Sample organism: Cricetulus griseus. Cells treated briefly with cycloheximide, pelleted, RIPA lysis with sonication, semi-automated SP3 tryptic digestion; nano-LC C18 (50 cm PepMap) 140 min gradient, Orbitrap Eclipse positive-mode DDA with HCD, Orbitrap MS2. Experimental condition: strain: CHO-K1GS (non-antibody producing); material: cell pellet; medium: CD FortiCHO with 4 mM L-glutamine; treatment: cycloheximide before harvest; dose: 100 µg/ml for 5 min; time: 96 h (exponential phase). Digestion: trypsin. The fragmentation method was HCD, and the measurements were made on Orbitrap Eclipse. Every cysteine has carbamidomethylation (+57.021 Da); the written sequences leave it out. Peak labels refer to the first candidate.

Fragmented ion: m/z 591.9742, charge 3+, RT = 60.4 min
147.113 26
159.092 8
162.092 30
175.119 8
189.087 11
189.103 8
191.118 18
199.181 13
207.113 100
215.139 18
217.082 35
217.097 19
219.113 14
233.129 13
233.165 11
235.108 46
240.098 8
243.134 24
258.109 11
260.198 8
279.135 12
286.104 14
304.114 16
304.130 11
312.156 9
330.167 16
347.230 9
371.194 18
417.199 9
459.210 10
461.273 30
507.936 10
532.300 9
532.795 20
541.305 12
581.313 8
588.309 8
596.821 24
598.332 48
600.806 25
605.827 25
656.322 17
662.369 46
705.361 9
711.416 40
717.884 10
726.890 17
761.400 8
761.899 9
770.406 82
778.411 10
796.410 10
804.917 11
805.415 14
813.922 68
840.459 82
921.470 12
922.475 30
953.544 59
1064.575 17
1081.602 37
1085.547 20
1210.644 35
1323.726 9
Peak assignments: y1 147.113; int. SE-CO 189.087; a2 207.113; int. EL-CO 215.139; int. SE 217.082; b2-H2O 217.097; b2 235.108; int. EQ-H2O 240.098; int. EL 243.134; int. EQ 258.109; y2 260.198; int. SSE-H2O 286.104; int. SSE 304.114; b3-H2O 304.130; int. SEL-H2O 312.156; int. SEL 330.167; y3 347.230; int. LEQ 371.194; int. SSEL 417.199; int. SELE 459.210; y4 461.273; y9-H2O^2 532.300; y9-NH3^2 532.795; y9^2 541.305; y10-H2O^2 596.821; y5 598.332; y10^2 605.827; y11^2 662.369; y6 711.416; y12-H2O^2 717.884; y12^2 726.890; y13-H2O^2 761.400; y13-NH3^2 761.899; y13^2 770.406; y14-H2O^2 804.917; y14-NH3^2 805.415; y14^2 813.922; y7 840.459; y8 953.544; y9-NH3 1064.575; y9 1081.602; y10 1210.644; y11 1323.726
ID: FSSELEQIELHNSIK
ID confidence: 0.99
Other possibilities: nothing close
PTMs: none
Calculated monoisotopic mass: 1772.8945 Da
Share of listed intensity explained: 79%
Backbone bonds with an ion: 14 of 14
Species: Cricetulus griseus